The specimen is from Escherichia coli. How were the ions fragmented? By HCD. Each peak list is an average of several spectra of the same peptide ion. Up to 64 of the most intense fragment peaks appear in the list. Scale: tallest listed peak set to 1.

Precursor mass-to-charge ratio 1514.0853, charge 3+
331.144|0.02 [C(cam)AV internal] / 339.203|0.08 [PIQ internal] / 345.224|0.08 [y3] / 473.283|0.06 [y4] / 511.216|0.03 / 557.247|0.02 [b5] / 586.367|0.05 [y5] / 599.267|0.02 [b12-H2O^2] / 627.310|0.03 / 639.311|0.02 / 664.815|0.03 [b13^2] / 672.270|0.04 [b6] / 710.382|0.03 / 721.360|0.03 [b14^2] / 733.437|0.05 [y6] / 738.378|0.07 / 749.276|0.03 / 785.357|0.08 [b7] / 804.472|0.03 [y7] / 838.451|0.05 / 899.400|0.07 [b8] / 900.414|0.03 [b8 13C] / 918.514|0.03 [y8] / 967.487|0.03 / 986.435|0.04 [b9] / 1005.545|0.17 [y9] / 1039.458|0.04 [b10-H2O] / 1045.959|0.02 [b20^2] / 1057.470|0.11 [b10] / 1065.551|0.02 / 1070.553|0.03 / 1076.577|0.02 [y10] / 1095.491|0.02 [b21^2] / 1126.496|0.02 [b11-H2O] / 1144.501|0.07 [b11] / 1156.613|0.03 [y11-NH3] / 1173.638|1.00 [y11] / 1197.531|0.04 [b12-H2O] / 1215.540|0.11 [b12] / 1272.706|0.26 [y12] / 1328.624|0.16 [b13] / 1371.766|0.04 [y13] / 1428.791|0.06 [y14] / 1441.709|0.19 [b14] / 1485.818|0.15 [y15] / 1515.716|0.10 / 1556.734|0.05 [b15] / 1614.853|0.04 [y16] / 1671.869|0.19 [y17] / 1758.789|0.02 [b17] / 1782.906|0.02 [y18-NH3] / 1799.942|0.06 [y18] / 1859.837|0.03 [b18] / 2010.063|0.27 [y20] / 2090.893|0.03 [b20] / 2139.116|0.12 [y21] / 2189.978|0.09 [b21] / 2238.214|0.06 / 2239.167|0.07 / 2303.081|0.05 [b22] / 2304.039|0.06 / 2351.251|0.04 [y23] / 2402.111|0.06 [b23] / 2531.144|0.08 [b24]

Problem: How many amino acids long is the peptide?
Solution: It contains 44 residues.

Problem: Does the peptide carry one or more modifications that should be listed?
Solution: Yes, modified as follows: carbamidomethylation on C19.

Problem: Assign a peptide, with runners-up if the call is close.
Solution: HAAYNDINSASALIDDSTC(cam)AVIVEPIQGEGGVVPASNAFLQGLR, probability 99%

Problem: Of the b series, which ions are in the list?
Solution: b5, b6, b7, b8, b9, b10, b11, b12, b13, b14, b15, b17, b18, b20, b21, b22, b23 and b24.

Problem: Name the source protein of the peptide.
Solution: Succinylornithine transaminase (astC, P77581), residues 167 to 210.